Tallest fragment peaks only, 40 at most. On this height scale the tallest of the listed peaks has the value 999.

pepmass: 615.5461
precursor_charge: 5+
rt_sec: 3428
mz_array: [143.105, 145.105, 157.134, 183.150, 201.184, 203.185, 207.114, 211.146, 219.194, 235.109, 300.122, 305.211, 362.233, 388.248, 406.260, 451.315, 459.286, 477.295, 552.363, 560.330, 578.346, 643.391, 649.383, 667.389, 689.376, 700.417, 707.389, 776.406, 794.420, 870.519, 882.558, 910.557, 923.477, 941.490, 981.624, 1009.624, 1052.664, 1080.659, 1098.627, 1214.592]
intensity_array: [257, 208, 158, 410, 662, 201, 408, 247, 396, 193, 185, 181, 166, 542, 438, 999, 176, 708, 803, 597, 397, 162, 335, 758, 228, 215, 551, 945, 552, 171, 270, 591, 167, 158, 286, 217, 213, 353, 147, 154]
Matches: {"(+304.21)-TATESFASDPILYRPVAVALDTK(+304.21)": "90%"}
Modified residues: an iTRAQ 8-plex tag on the N-terminus and an iTRAQ 8-plex tag on K23
Monoisotopic mass: 3072.6957 Da
Precursor mass error: -0.5 ppm
Intensity explained: 65%
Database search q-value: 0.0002
Taxon: Homo sapiens
Precursor neutral mass: 3072.694 Da
Residues the ladder does not order: A7-D9, P10-L20
Ion assignments: int(PI-28) 183.15 | int(SF-28) 207.11 | int(PI) 211.15 | int(SF) 235.11 | whole tag 305.21 | b1 406.26 | y1 451.32 | b2-18 459.29 | b2 477.30 | y2 552.36 | b3-18 560.33 | b3 578.35 | int(PILYR) 643.39 | y3-18 649.38 | y3 667.39 | b4-18 689.38 | b4 707.39 | b5-18 776.41 | b5 794.42 | b6-18 923.48 | b6 941.49 | b9 1214.59

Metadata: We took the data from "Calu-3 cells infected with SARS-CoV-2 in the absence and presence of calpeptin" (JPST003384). The origin of the sample is Homo sapiens. Sample details: strain: Calu-3; material: cells. Protein cleavage by trypsin. Note that the instrument was TripleTOF 5600.